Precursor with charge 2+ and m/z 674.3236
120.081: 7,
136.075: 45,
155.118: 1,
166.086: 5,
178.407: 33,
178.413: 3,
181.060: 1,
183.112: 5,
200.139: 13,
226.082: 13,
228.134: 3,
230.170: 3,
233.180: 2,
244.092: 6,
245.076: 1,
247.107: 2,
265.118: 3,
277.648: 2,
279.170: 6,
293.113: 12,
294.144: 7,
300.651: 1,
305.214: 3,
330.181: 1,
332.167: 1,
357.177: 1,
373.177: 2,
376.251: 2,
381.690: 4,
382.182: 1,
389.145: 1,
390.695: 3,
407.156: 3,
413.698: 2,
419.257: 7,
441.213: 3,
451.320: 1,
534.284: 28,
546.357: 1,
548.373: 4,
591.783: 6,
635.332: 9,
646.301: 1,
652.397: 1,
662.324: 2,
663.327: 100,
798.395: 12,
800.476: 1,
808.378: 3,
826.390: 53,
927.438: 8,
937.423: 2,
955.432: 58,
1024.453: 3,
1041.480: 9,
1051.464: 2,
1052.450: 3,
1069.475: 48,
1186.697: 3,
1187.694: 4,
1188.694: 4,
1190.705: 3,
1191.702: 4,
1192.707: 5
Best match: (tmtpro)-NDEYENLF
ID confidence: 99%
Runners-up: nothing close
Mods: a TMTpro tag on the N-terminus | Chemical formula: C54[13C]7H87N11[15N]2O21 | Calculated monoisotopic mass: 1346.6315 Da | Mass error: +0.8 ppm | Bond coverage: 7 of 7 | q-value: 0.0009 | Species: Homo sapiens | Neutral mass: 1346.633 Da | Specificity: one end was not made by the enzyme | Order taken from the database: none
Fragment matches:
166.09,y1
279.17,y2
419.26,b1
534.28,b2
663.33,b3
826.39,b4
955.43,b5
1069.48,b6
646.30,b3-NH3
808.38,b4-H2O
937.42,b5-H2O
1051.46,b6-H2O
1052.45,b6-NH3
635.33,a3
798.40,a4
927.44,a5
1041.48,a6
200.14,int(NL-CO)
226.08,int(EN-H2O)
228.13,int(NL)
244.09,int(EN)
245.08,int(DE)
265.12,int(EY-CO)
293.11,int(EY)
357.18,int(ENL)
389.15,int(YEN-H2O)
407.16,int(YEN)
120.08,F immonium
136.08,Y immonium
305.21,intact tag

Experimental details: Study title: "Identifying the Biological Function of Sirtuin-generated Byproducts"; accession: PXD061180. Origin (species): Homo sapiens. The protease here was trypsin. MS instrument: Orbitrap Fusion Lumos | fragmentation: HCD.